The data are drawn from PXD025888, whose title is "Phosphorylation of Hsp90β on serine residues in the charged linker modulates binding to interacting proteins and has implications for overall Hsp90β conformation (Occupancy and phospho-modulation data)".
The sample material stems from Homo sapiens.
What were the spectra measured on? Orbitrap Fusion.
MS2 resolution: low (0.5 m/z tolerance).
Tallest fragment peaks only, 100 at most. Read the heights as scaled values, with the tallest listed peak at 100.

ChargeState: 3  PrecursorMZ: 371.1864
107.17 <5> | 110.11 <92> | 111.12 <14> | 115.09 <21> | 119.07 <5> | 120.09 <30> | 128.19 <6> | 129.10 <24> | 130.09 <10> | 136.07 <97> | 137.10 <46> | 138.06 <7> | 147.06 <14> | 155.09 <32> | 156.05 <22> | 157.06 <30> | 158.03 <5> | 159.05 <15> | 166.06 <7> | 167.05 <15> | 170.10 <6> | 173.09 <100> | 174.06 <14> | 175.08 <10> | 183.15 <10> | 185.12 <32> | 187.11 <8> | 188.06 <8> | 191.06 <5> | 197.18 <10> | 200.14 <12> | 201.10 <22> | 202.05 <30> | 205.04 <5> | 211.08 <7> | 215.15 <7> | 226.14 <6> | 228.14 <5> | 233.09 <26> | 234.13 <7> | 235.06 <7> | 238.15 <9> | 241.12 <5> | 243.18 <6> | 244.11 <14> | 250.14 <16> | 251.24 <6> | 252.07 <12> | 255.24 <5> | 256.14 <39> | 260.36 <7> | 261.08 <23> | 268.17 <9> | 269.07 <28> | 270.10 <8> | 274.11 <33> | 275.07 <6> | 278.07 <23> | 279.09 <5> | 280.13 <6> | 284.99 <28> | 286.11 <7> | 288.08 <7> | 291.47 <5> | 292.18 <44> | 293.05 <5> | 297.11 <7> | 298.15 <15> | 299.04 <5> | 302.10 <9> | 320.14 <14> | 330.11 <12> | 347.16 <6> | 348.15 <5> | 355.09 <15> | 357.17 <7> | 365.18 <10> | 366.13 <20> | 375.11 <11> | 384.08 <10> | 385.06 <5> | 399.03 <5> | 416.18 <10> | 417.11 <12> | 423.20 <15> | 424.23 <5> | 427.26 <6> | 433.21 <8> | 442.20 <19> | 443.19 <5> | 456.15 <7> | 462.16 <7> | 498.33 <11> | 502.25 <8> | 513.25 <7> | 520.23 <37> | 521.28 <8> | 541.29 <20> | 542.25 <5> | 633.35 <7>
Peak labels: 110.11 [imm. H] | 136.07 [imm. Y] | 155.09 [y1] | 202.05 [b2] | 274.11 [y2-H2O] | 292.18 [y2] | 423.20 [y3] | 424.23 [y3 M+1] | 520.23 [y4] | 521.28 [y4 M+1] | 633.35 [y5]
Best candidate: SNYNLPMHK[Label:13C(6)15N(2)] (confidence 0.99)
Mods: a heavy SILAC label on K9 | Elemental formula: C42[13C]6H74N12[15N]2O14S | Monoisotopic mass: 1110.5372 Da | Protein: Large ribosomal subunit protein uL4 (RPL4, P36578) | Taxon: Homo sapiens | Residues the ladder does not order: S1-N2, Y3-N4